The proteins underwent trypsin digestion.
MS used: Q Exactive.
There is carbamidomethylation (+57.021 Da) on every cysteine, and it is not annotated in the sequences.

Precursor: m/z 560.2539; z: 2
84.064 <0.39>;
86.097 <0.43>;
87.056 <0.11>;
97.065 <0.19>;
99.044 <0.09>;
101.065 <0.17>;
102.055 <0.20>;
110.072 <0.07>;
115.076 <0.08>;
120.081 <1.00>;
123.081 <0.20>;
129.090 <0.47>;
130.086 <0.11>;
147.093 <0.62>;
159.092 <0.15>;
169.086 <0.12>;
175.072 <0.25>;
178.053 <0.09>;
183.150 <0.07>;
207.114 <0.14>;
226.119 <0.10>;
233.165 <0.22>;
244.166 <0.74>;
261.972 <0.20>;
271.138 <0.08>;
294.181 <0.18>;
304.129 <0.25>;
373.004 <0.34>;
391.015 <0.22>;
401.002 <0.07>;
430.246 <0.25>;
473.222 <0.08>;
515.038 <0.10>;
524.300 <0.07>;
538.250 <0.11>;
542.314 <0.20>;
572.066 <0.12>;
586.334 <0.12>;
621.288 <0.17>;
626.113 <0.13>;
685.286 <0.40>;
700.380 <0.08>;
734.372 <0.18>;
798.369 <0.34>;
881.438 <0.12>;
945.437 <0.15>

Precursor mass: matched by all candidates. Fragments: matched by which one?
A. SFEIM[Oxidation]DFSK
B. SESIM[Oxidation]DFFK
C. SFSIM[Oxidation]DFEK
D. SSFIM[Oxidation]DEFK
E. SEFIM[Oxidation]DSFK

Option: D; peptide: SSFIM[Oxidation]DEFK.

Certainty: very high
Matched peaks: 86.097 Imm-L/I; 102.055 Imm-E; 120.081 Imm-F; 130.086 y1-NH3; 175.072 b2; 294.181 y2; 304.129 b3-H2O; 473.222 y7^2; 538.250 y4; 621.288 y5-CH4SO; 685.286 y5; 734.372 y6-CH4SO; 798.369 y6; 881.438 y7-CH4SO; 945.437 y7